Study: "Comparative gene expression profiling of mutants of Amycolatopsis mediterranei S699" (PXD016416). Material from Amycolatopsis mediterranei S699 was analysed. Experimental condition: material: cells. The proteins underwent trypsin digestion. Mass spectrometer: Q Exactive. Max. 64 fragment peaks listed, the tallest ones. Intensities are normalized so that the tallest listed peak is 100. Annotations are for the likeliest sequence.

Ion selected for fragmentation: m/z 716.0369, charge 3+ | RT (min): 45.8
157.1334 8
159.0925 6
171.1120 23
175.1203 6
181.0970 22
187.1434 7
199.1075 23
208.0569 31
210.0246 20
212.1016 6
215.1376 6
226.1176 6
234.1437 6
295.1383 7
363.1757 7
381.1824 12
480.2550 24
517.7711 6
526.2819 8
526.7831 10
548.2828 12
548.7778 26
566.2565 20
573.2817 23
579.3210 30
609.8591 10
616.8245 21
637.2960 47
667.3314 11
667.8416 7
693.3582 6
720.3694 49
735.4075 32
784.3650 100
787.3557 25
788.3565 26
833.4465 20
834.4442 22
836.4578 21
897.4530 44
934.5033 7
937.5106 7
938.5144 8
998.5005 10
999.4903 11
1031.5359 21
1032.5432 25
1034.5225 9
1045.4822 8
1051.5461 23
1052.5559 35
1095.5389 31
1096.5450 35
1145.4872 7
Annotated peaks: 234.1437 is y2 | 566.2565 is y5 | 637.2960 is y6 | 784.3650 is y7 | 897.4530 is y8 | 998.5005 is y9 | 1095.5389 is y10 | 548.2828 is y10++ | 381.1824 is b3 | 480.2550 is b4 | 579.3210 is b5 | 735.4075 is b7 | 836.4578 is b8 | 937.5106 is b9 | 1051.5461 is b10 | 526.2819 is b10++ | 720.3694 is y7-CH4SO | 833.4465 is y8-CH4SO | 226.1176 is b2-H2O | 363.1757 is b3-H2O | 1034.5225 is b10-NH3 | 517.7711 is b10-NH3++ | 616.8245 is b12-NH3++ | 171.1120 is int. PT-CO | 181.0970 is int. PT-H2O | 187.1434 is int. TI-CO | 199.1075 is int. PT | 212.1016 is int. NP | 215.1376 is int. TI | 526.7831 is b10++ isotope | 938.5144 is b9 isotope | 1096.5450 is y10 isotope
Best candidate: DKHVVGVTTNPTIFANAM(+15.99)SK
Confidence: 0.99
Precursor mass error: +0.0 ppm
Explained intensity: 66%
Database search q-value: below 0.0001
Precursor neutral mass: 2145.089 Da